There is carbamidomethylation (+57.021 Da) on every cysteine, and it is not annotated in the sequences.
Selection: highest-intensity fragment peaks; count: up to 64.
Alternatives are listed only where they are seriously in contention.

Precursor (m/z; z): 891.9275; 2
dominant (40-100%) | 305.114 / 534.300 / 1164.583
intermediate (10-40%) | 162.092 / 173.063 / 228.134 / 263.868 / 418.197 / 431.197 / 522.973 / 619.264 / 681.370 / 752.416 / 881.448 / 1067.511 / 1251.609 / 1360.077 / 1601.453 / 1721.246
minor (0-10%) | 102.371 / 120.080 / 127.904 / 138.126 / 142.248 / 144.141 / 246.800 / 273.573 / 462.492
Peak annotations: 1164.583 y9, 305.114 b2, 534.300 y4, 752.416 y6, 1251.609 y10, 681.370 y5, 418.197 b3, 881.448 y7, 1067.511 y8, 228.134 internal LN, 162.092 a1, 619.264 b5, 120.080 immonium F
Hits: {"[Acetyl]-FDLNSPWEAFPVYR": "90%"}
Theoretical neutral mass: 1781.8413 Da
Error: -0.5 ppm
Bond coverage: 9 of 13
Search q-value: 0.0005
From protein: NADH dehydrogenase [ubiquinone] iron-sulfur protein 3, mitochondrial (NDUFS3, O75489)
Position in protein: 233-246
Protein's organism: Homo sapiens
Precursor neutral mass: 1781.840 Da
Order not fixed by the main ion series: F1-D2, P11-R14

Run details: The sample was prepared from Homo sapiens. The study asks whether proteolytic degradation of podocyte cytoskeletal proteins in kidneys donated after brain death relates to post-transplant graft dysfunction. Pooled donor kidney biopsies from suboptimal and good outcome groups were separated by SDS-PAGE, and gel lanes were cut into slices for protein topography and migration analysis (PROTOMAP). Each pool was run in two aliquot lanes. Sample details: run type: fraction series; material: kidney cortex biopsy, pooled; fraction: gel slice 19. Proteins were subjected to digestion with trypsin. The measurements were made on Q Exactive HF.